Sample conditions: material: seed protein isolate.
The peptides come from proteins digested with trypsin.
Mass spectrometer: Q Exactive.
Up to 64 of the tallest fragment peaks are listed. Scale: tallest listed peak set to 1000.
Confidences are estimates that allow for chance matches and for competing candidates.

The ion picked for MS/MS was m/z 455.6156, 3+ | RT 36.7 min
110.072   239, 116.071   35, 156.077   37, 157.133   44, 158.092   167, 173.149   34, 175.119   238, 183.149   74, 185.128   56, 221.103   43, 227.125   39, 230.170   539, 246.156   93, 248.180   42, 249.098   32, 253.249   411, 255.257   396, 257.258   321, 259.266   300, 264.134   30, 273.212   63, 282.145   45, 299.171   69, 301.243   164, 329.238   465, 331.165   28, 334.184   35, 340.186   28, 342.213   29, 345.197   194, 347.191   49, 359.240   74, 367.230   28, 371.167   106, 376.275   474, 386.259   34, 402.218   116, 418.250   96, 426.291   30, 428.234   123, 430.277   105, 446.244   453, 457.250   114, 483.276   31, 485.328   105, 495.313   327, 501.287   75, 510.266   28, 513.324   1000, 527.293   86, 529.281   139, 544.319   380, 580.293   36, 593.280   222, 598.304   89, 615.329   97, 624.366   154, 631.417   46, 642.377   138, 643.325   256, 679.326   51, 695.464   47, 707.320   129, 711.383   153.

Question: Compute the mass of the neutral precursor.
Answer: 1363.825 Da. Working: subtract the proton mass 1.00728 from the m/z, then multiply by 3.

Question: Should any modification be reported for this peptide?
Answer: Yes. On the peptide: a TMT 6/10/11-plex tag on the N-terminus and a TMT 6/10/11-plex tag on K8.

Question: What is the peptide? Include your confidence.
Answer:
1. [TMT6plex]-VPSPIEHK[TMT6plex] 0.90

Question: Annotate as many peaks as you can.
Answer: 110.072 [immonium H], 230.170 [cleaved tag], 264.134 [internal PSP-H2O], 282.145 [internal PSP], 301.243 [a1+], 329.238 [b1+], 340.186 [internal PIE], 376.275 [y1+], 418.250 [y5-NH3++], 426.291 [b2+], 485.328 [a3+], 495.313 [b3-H2O+], 513.324 [b3+], 624.366 [y3-H2O+], 642.377 [y3+]

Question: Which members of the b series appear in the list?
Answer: b1, b2 and b3.

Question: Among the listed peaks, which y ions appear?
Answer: y1 and y3.

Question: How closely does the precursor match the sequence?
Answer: The calculated value is m/z 455.6149, and the resulting error is +1.5 ppm.